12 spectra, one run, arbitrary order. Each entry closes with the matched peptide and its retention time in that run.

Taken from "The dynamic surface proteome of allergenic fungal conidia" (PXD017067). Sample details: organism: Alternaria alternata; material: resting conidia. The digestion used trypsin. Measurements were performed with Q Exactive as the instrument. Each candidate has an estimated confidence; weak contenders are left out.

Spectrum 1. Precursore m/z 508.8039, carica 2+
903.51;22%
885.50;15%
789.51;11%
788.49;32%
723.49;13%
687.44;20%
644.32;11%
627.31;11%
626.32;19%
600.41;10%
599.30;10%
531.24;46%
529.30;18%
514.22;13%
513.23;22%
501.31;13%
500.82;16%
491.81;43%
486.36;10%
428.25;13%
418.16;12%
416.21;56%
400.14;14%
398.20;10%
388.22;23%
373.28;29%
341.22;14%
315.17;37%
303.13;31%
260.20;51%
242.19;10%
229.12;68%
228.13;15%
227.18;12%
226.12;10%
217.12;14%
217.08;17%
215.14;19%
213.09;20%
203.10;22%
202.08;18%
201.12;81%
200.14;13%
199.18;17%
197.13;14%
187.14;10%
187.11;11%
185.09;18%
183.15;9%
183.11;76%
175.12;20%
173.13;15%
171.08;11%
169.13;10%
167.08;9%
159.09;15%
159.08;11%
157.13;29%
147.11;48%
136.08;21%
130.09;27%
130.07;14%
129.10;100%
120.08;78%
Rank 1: LDTSNLIIK, probability 99%
Ions assigned:
y1-18	129.10
y1-17	130.09
y1	147.11
a2	201.12
b2	229.12
y2-18	242.19
y2	260.20
internal-TSN	303.13
internal-SNL	315.17
internal-NLI	341.22
y3	373.28
internal-TSNL	416.21
internal-DTSN	418.16
internal-SNLI	428.25
y4	486.36
b5-18	513.23
b5-17	514.22
b5	531.24
y5	600.41
b6-18	626.32
b6	644.32
y6	687.44
y7	788.49
y8-18	885.50
y8	903.51
RT (min): 33.7

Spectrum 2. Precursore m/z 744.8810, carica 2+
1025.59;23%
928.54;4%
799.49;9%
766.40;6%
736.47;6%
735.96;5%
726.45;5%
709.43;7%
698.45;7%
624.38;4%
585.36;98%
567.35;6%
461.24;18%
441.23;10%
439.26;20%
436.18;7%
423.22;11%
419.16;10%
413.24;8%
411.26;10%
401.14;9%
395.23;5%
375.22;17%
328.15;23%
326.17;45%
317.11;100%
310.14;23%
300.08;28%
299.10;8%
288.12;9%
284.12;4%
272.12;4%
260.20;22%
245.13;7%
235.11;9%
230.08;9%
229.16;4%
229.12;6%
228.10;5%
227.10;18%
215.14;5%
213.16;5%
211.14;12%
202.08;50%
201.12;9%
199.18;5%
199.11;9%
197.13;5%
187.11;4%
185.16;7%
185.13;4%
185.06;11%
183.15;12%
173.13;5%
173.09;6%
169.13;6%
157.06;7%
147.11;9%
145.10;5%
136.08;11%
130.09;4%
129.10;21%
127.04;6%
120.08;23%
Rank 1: SNDFPETIPIDLK, probability 99%
Ions assigned:
Imm-F	120.08
y1-18	129.10
y1-17	130.09
y1	147.11
internal-IP-28	183.15
b2-17	185.06
internal-TI-18	197.13
internal-PE-28	199.11
internal-ID-28	201.12
b2	202.08
internal-IP	211.14
internal-TI	215.14
internal-PE	227.10
internal-ID	229.12
internal-ND	230.08
internal-FP	245.13
y2	260.20
b3-18	299.10
b3-17	300.08
internal-PET-18	310.14
b3	317.11
internal-PID	326.17
internal-PET	328.15
y3	375.22
internal-IPID	439.26
internal-PETI	441.23
y5-18	567.35
y5	585.36
y6	698.45
y7	799.49
y8	928.54
y9	1025.59
RT (min): 43.2

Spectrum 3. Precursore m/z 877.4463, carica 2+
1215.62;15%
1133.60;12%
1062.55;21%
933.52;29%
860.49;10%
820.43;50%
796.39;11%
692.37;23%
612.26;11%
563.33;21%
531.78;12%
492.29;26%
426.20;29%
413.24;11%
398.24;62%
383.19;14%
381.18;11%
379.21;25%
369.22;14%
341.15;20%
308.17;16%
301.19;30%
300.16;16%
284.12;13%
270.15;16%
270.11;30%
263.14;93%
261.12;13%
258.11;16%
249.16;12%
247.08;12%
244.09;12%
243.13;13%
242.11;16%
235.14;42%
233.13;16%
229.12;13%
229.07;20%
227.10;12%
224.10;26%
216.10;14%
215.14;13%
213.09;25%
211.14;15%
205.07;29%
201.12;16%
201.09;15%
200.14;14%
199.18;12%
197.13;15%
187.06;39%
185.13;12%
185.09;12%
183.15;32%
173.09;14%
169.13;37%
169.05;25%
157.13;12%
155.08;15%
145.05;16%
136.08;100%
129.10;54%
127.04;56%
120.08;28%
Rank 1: VAHAIAEQIEAGETAIM, probability 99%
Ions assigned:
internal-EAG	258.11
y2	263.14
b3	308.17
b4	379.21
b5	492.29
b10(2+)	531.78
b6	563.33
b7	692.37
b8	820.43
b9	933.52
b10	1062.55
b11	1133.60
RT (min): 39.8

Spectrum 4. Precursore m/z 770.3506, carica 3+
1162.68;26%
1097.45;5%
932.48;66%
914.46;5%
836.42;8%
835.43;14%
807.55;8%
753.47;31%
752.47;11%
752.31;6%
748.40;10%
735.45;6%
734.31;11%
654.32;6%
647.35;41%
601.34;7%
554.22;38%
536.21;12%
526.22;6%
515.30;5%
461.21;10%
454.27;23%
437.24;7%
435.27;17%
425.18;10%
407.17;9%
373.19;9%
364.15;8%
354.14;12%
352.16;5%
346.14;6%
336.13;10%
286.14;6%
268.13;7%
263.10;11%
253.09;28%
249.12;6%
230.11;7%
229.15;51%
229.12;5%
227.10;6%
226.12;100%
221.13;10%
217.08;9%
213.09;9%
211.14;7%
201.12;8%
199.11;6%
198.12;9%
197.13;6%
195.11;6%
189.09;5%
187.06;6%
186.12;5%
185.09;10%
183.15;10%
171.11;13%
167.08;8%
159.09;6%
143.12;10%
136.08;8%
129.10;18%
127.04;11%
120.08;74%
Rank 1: DHTAEPTFDTFDPSTPDRLF, probability 99%
Ions assigned:
Imm-F	120.08
b2	253.09
internal-PST-18	268.13
internal-PST	286.14
b3-18	336.13
internal-TFD-18	346.14
b3	354.14
internal-TFD	364.15
b4-18	407.17
b4	425.18
y3	435.27
b5-18	536.21
b5	554.22
y5	647.35
internal-PSTPDR	654.32
b7-18	734.31
y6	748.40
y7	835.43
y8	932.48
b10-18	1097.45
RT (min): 46.1

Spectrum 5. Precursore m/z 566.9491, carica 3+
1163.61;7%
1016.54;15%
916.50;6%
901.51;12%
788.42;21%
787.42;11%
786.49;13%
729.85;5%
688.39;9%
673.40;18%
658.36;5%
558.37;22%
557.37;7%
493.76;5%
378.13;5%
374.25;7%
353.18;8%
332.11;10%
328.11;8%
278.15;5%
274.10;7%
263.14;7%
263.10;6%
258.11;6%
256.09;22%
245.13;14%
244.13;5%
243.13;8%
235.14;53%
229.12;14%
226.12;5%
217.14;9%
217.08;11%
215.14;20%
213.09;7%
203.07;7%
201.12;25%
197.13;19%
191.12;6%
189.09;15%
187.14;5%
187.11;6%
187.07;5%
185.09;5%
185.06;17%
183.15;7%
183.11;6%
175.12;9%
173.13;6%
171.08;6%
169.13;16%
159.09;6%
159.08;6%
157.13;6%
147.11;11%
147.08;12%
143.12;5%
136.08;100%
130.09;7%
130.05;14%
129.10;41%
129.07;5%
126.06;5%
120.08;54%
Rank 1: YVDSAFDDLDAIRAK, probability 99%
Ions assigned:
Imm-F	120.08
y1-18	129.10
y1-17	130.09
Imm-Y	136.08
y1	147.11
internal-SA	159.08
internal-DS-18	185.06
internal-DA	187.07
y2-17	201.12
internal-DS	203.07
internal-DL	229.12
a2	235.14
b2-18	245.13
internal-DSA-18	256.09
internal-FD	263.10
b2	263.14
internal-DSA	274.10
y3	374.25
y5	558.37
y6	673.40
y7	786.49
y8	901.51
y9	1016.54
y10	1163.61
RT (min): 36.7

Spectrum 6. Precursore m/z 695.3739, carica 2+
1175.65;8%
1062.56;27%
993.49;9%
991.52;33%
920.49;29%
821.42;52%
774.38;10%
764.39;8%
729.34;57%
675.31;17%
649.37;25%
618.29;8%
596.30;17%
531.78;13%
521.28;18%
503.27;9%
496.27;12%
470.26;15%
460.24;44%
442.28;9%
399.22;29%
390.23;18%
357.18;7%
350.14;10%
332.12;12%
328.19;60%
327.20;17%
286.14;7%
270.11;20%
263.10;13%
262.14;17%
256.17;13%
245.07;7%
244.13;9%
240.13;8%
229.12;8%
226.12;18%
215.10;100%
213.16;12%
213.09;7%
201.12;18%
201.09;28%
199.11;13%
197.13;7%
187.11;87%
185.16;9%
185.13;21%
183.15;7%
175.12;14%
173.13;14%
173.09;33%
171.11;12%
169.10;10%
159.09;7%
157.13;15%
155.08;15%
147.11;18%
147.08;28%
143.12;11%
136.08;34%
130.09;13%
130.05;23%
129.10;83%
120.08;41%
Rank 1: DVLAAVGDKMSGVK, probability 99%
Ions assigned:
y1-18	129.10
y1-17	130.09
internal-AV-28	143.12
y1	147.11
internal-LA-28	157.13
internal-AV	171.11
internal-LA	185.13
internal-VL-28	185.16
a2	187.11
internal-VL	213.16
b2	215.10
internal-DK	244.13
internal-LAA	256.17
b3	328.19
y4	390.23
b4	399.22
b5	470.26
y10(2+)	496.27
y5-18	503.27
y5	521.28
y11(2+)	531.78
y6	649.37
y7	764.39
y8	821.42
y9	920.49
y10	991.52
y11	1062.56
y12	1175.65
RT (min): 32.6

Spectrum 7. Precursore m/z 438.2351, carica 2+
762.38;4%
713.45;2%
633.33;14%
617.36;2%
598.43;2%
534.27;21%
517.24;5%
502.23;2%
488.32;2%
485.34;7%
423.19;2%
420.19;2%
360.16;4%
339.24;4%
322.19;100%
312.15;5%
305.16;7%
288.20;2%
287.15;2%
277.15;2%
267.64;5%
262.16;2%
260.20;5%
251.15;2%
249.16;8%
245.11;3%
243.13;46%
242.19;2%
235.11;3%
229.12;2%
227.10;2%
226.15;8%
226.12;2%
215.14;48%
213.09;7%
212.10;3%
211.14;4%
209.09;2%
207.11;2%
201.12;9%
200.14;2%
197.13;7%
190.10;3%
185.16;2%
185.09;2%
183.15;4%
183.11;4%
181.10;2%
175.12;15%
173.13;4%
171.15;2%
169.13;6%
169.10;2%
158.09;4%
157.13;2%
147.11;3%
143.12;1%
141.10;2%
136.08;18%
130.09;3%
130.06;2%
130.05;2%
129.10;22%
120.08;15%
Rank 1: LEVPDFR, probability 98%
Ions assigned:
Imm-F	120.08
y1-17	158.09
internal-VP-28	169.13
y1	175.12
internal-PD-28	185.09
internal-VP	197.13
internal-EV-28	201.12
internal-PD	213.09
a2	215.14
internal-EV	229.12
b2	243.13
y4(2+)	267.64
y2-17	305.16
internal-VPD	312.15
y2	322.19
internal-PDF	360.16
y3-17	420.19
y4-17	517.24
y4	534.27
y5	633.33
y6	762.38
RT (min): 33.9

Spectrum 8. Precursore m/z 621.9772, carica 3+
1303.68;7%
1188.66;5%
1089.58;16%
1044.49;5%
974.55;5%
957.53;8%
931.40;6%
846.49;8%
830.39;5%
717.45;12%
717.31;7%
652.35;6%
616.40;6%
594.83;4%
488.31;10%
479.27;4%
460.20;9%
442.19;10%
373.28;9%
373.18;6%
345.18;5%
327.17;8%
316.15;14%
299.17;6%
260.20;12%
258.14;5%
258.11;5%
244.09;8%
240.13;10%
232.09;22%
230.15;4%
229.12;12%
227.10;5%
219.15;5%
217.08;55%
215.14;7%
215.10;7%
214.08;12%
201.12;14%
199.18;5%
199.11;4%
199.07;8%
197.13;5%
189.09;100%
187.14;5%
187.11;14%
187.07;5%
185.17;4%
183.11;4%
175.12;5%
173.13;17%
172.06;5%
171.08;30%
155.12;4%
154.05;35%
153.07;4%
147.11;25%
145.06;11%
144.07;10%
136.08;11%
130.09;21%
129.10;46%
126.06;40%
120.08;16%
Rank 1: SESGSLDVDQETKDLLK, probability 99%
Ions assigned:
y1-18	129.10
y1-17	130.09
internal-SG	145.06
y1	147.11
internal-SL-28	173.13
internal-SL-18	183.11
internal-DV-28	187.11
y3(2+)	187.14
a2	189.09
b2-18	199.07
internal-SL	201.12
internal-SGS-18	214.08
internal-DV	215.10
b2	217.08
internal-LD	229.12
internal-TK	230.15
internal-SGS	232.09
internal-DQ	244.09
y2	260.20
internal-SLD	316.15
internal-TKD-18	327.17
internal-TKD	345.18
y3	373.28
y4	488.31
y10(2+)	594.83
y5	616.40
y11(2+)	652.35
y6	717.45
y7	846.49
y8-17	957.53
y8	974.55
y9	1089.58
y10	1188.66
y11	1303.68
RT (min): 33.7

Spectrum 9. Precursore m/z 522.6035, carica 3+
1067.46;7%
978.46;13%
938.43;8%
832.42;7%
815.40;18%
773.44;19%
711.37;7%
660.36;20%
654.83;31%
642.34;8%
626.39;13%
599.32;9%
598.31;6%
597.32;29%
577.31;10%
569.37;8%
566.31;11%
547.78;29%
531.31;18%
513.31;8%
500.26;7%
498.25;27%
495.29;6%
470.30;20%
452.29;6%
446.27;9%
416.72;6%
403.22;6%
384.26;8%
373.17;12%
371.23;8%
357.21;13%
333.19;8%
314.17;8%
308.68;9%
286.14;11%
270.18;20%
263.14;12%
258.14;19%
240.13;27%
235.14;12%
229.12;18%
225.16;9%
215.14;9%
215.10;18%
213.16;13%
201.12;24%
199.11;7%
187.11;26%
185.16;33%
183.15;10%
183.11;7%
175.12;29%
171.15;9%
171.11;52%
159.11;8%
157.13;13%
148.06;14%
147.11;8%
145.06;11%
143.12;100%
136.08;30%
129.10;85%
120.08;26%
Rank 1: SGLDVVYSEVGRER, probability 99%
Ions assigned:
Imm-Y	136.08
b2	145.06
y1	175.12
b3-18	240.13
b3	258.14
internal-GLD	286.14
y5(2+)	308.68
internal-DVV	314.17
b4	373.17
y7(2+)	416.72
y8(2+)	498.25
y4-17	500.26
y9(2+)	547.78
y10(2+)	597.32
y11(2+)	654.83
y12(2+)	711.37
y7-17	815.40
y7	832.42
y8-17	978.46
RT (min): 31.8

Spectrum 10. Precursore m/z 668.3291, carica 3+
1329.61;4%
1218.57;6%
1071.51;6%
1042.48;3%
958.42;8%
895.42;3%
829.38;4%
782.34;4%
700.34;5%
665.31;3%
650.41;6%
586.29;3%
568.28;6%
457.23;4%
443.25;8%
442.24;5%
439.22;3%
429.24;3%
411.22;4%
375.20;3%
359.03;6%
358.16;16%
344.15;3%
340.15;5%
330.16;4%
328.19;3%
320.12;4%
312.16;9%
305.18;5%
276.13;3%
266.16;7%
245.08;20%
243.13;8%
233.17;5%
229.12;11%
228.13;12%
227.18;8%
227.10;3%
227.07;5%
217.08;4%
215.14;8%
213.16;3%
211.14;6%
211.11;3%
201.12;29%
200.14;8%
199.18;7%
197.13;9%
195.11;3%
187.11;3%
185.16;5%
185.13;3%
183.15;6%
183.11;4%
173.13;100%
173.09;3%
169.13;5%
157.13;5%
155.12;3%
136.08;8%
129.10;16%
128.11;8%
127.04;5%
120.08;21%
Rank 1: TVEDLVQFIEENGSHKAS, probability 98%
Ions assigned:
Imm-F	120.08
a2	173.13
b2-18	183.11
internal-LV-28	185.16
internal-KA	200.14
b2	201.12
internal-VE-18	211.11
internal-LV	213.16
internal-IE-28	215.14
internal-ED-28	217.08
internal-ED-18	227.07
internal-VQ	228.13
internal-VE	229.12
internal-IE	243.13
internal-ED	245.08
internal-HK	266.16
internal-QF	276.13
y3	305.18
b3-18	312.16
internal-DLV	328.19
b3	330.16
internal-EDL-18	340.15
internal-VED	344.15
internal-EDL	358.16
internal-VQF	375.20
y4	442.24
internal-VEDL	457.23
y6-18	568.28
y6	586.29
y7	700.34
y8	829.38
y9	958.42
y10	1071.51
y11	1218.57
y12-17	1329.61
RT (min): 44.3

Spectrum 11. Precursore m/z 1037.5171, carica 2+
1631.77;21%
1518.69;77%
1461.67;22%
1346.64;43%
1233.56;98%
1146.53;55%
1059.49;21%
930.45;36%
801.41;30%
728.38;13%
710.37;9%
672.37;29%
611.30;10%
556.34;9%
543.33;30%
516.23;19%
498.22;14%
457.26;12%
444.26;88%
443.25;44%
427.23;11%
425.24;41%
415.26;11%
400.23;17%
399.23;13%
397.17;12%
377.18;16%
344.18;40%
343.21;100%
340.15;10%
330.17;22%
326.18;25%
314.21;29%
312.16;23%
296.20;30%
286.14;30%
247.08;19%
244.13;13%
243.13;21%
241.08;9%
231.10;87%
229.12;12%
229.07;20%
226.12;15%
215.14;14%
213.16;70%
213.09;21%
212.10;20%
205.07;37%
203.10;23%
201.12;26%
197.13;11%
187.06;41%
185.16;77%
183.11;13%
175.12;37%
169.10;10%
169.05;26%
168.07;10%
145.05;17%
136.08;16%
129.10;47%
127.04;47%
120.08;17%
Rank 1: IVTELGDLSSEEEEVTPAR, probability 99%
Ions assigned:
internal-PA	169.10
y1	175.12
internal-VT-18	183.11
a2	185.16
internal-VT	201.12
internal-TE-28	203.10
internal-TE-18	213.09
b2	213.16
internal-EL-28	215.14
internal-DL	229.12
internal-TE	231.10
internal-EL	243.13
internal-LGD	286.14
b3-18	296.20
internal-VTE-18	312.16
b3	314.21
internal-VTE	330.17
y3	343.21
internal-LGDL	399.23
a4	415.26
b4-18	425.24
y4-17	427.23
b4	443.25
y4	444.26
y5	543.33
y6	672.37
b7-18	710.37
b7	728.38
y7	801.41
y8	930.45
y9	1059.49
y10	1146.53
y11	1233.56
y12	1346.64
y13	1461.67
y14	1518.69
y15	1631.77
RT (min): 39.4

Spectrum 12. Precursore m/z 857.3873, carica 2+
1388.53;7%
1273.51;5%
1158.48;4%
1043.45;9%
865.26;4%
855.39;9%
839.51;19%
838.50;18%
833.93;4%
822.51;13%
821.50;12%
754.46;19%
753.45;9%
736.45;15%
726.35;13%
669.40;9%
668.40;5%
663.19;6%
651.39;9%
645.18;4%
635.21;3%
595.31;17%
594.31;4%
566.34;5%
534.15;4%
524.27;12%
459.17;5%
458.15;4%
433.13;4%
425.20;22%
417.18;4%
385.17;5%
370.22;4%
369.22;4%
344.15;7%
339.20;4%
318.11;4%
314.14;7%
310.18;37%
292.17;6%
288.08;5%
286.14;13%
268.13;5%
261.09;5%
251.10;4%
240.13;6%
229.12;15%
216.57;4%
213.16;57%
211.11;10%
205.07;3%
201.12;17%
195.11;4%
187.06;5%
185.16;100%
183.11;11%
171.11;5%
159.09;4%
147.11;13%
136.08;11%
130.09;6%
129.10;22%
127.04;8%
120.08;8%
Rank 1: LVIDDDGMEMAVDYK, probability 99%
Ions assigned:
y1-18	129.10
y1-17	130.09
Imm-Y	136.08
y1	147.11
internal-AV	171.11
a2	185.16
internal-ID-28	201.12
b2	213.16
internal-ID	229.12
internal-ME	261.09
internal-AVD	286.14
internal-DDG	288.08
y2-18	292.17
y2	310.18
internal-GME	318.11
internal-IDD	344.15
internal-MAVD	417.18
y3	425.20
internal-IDDD	459.17
y4	524.27
y5	595.31
y6	726.35
y7	855.39
y9	1043.45
y10	1158.48
y11	1273.51
y12	1388.53
RT (min): 42.0